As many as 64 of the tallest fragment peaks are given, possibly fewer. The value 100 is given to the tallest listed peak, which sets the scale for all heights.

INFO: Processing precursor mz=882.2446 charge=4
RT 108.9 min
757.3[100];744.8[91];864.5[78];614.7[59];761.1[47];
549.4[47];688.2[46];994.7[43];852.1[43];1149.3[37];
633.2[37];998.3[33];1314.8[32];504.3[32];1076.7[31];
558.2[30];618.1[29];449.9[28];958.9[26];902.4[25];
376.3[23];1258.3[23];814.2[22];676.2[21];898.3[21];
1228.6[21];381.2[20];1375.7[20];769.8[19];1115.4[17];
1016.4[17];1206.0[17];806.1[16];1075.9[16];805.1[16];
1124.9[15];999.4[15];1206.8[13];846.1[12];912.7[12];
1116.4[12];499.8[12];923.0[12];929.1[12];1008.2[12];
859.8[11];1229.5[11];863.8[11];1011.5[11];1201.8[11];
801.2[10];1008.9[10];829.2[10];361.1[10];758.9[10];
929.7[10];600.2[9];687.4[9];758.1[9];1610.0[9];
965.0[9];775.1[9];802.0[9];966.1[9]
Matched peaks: 361.1 [b1] | 376.3 [y1] | 381.2 [y5 2+] | 449.9 [y6 2+] | 504.3 [y3] | 558.2 [b9 2+] | 600.2 [b4-H2O] | 614.7 [b10 2+] | 618.1 [b4] | 633.2 [y4] | 688.2 [b11 2+] | 744.8 [y11 2+] | 761.1 [y5] | 814.2 [b6] | 852.1 [y13 2+] | 898.3 [y6] | 902.4 [y14 2+] | 912.7 [b15 2+] | 958.9 [y15 2+] | 994.7 [y16 2+] | 998.3 [b8-H2O] | 999.4 [b8-H2O isotope] | 1008.2 [b25 3+] | 1011.5 [y7] | 1016.4 [b8] | 1075.9 [y17 2+] | 1115.4 [b9] | 1116.4 [b9 isotope] | 1149.3 [y18 2+] | 1201.8 [b20 2+] | 1206.0 [y19 2+] | 1228.6 [b10] | 1229.5 [b10 isotope] | 1258.3 [b21 2+] | 1314.8 [b22 2+] | 1375.7 [b11]
Rank 1: (+229.16)-MLGSPVDSVLFYAITTLHNLLLHQEGAK(+229.16)
Assignment confidence: 99%
Molecular formula: C156[13C]8H263N37[15N]2O44S
Theoretical neutral mass: 3524.9471 Da
Precursor error: +0.6 ppm
Organism: Homo sapiens

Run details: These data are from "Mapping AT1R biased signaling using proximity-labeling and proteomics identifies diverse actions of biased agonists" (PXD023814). organism=Homo sapiens. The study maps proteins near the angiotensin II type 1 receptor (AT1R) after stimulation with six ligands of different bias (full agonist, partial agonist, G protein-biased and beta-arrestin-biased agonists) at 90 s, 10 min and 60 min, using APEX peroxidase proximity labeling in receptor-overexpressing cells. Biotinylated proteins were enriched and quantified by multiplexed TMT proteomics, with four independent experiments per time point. Experimental condition: material: cells (streptavidin-enriched proximity-labeled proteins); genotype: doxycycline-inducible AT1R-APEX overexpression; extract: biotin-streptavidin enrichment; method: TMT multiplexed labeling, Orbitrap. The protease used was trypsin. Fragmented using CID. Fragment m/z values are accurate only to about 0.5.